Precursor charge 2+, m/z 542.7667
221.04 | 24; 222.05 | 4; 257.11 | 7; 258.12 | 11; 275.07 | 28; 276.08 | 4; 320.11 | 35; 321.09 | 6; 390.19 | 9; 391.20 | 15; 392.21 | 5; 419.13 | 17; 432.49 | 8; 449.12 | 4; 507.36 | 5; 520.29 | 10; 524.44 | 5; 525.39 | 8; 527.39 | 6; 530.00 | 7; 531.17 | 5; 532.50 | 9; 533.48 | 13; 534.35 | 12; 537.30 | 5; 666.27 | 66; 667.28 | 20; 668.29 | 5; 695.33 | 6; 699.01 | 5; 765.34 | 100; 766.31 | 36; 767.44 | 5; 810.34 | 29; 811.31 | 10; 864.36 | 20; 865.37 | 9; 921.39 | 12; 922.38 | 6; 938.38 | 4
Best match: YGVVEFDQK
Chance of being right: 0.99
Modified residues: none | Molecular formula: C50H73N11O16 | Theoretical neutral mass: 1083.5237 Da | Precursor error: -4.4 ppm | Bonds covered: 8 of 8 | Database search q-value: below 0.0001 | Precursor neutral mass: 1083.519 Da | Order not shown by the fragments: none
Peaks accounted for: [(275.07, "y2 +QK"), (390.19, "y3 +D"), (537.30, "y4 +F"), (666.27, "y5 +E"), (765.34, "y6 +V"), (864.36, "y7 +V"), (921.39, "y8 +G"), (221.04, "b2 +YG"), (320.11, "b3 +V"), (419.13, "b4 +V"), (695.33, "b6 +EF"), (810.34, "b7 +D"), (938.38, "b8 +Q"), (257.11, "y2-18"), (258.12, "y2-17"), (391.20, "a4"), (520.29, "y4-17 or a5"), (533.48, "parent-18^2"), (667.28, "y5 iso1"), (766.31, "y6 iso1"), (811.31, "b7 iso1"), (865.37, "y7 iso1"), (922.38, "y8 iso1")]

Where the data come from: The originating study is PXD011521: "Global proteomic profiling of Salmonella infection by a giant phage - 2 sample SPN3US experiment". Proteins were cut into peptides with trypsin. The mass spectrometer used for acquisition was LTQ Orbitrap Velos. MS2 resolution: low (0.5 m/z tolerance).